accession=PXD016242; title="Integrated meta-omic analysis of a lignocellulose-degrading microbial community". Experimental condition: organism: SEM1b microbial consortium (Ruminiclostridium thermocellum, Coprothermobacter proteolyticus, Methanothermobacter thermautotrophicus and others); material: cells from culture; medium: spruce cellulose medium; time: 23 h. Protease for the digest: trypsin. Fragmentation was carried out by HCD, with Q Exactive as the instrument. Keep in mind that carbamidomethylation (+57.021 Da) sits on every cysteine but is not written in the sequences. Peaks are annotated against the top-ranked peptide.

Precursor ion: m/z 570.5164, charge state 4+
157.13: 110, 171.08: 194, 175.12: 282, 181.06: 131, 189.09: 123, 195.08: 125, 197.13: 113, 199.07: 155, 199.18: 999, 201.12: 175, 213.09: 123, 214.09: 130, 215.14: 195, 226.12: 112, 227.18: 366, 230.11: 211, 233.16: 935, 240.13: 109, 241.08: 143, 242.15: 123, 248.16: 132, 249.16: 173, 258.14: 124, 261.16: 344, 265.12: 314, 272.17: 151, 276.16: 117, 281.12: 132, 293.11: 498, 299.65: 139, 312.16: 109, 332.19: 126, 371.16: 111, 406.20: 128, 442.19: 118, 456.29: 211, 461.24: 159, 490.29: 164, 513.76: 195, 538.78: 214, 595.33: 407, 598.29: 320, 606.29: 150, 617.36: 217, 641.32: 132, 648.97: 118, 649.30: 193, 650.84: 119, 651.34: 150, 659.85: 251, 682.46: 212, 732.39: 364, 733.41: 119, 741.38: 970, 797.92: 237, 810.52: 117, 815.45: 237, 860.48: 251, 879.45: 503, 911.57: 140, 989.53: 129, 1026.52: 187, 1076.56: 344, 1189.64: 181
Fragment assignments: y5 598.29; y4 461.24; b2-18 199.07; y5(2+) 299.65; y11(2+) 641.32; y3 332.19; a2 189.09
First choice: ESTQEEFFHTFNALHEANK (prob. 0.90)
Chemical formula: C101H143N27O34 | Precursor error: +3.3 ppm | Matched intensity: 8% | Bonds covered: 4 of 18 | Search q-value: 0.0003 | Protein: Chromosomal replication initiator protein DnaA (dnaA, A0A1H3AJ25) | Location: 219-237 | Stretches of unproven order: E1-F8, H9-L14, A17-K19